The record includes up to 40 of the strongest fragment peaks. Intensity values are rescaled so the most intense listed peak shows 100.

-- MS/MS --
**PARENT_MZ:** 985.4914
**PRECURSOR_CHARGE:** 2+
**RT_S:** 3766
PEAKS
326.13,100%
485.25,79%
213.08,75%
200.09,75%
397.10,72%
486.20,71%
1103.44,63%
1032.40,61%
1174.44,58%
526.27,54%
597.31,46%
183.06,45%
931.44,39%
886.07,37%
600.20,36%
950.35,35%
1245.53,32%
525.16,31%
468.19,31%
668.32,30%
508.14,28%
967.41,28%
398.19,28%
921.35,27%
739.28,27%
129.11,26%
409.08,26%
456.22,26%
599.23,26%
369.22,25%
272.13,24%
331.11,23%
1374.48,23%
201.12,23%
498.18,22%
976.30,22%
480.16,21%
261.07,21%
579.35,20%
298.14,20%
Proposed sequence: AQPDLAEAAATTTEN[Deamidated]PLQK
Match confidence: 65%
Other contenders: AQPDLAEAAATTTENPLQ[Deamidated]K (prob. 25%)
Localization is not certain.
Annotation for the leading candidate:
485.25,y4
600.20,y5
931.44,y8
1032.40,y9
1103.44,y10
1174.44,y11
1245.53,y12
1374.48,y13
886.07,y17^2
950.35,y18^2
200.09,b2
525.16,b5
468.19,y4-NH3
183.06,b2-NH3
508.14,b5-NH3
921.35,b10-NH3
129.11,y1-H2O or y2-H2O^2
976.30,precursor-H2O^2

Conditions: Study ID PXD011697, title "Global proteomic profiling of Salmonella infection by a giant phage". The origin of the sample is Salmonella phage SPN3US. Sample details: material: cells; medium: M9CA medium with glucose. Proteins were digested with trypsin. Tandem mass spectra were obtained on Orbitrap Fusion Lumos. Fragment m/z values are accurate only to about 0.5.